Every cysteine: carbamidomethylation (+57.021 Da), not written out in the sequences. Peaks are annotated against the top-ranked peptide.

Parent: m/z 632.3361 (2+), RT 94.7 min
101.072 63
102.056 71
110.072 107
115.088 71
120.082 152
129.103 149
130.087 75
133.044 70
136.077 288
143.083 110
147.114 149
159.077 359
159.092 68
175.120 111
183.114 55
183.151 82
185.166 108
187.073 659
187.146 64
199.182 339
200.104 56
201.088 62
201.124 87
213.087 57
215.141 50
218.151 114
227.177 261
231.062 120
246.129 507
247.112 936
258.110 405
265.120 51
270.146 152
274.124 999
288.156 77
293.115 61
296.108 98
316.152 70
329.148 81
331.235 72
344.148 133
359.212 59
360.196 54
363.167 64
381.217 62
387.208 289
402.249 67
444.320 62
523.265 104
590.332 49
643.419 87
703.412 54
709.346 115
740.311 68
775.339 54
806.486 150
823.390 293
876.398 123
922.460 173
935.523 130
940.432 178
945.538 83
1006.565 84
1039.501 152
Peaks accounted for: y1 = 147.11; y2 = 218.15; y3 = 331.24; y4 = 444.32; y6 = 643.42; y7 = 806.49; y8 = 935.52; y9 = 1006.57; b2 = 187.07; b3 = 258.11; b4 = 329.15; y1-H2O = 129.10; y1-NH3 = 130.09; y2-NH3 = 201.12; a2 = 159.08; internal YAQ = 363.17; immonium Q = 101.07; immonium E = 102.06; immonium Y = 136.08
Possible peptides:
1. DAAAEYAQLLAK, probability 99%
Molecular formula: C56H90N14O19 | Theoretical neutral mass: 1262.6507 Da | Mass error: +5.5 ppm | Intensity explained: 31% | Bonds covered: 9 of 11 | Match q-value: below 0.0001 | Species: Candida albicans
Another precursor seems to contribute: DDIVNWANYR (2+), giving y1 = 175.12; b2 = 231.06; b3 = 344.15; y4 = 523.27; y5 = 709.35; y6 = 823.39; y7 = 922.46

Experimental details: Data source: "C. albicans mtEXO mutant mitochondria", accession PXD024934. The biological material was derived from Candida albicans. Sample details: material: isolated mitochondria; extract: FASP trypsin digest. Protease used: trypsin. MS instrument: LTQ Orbitrap Elite | fragmentation: HCD.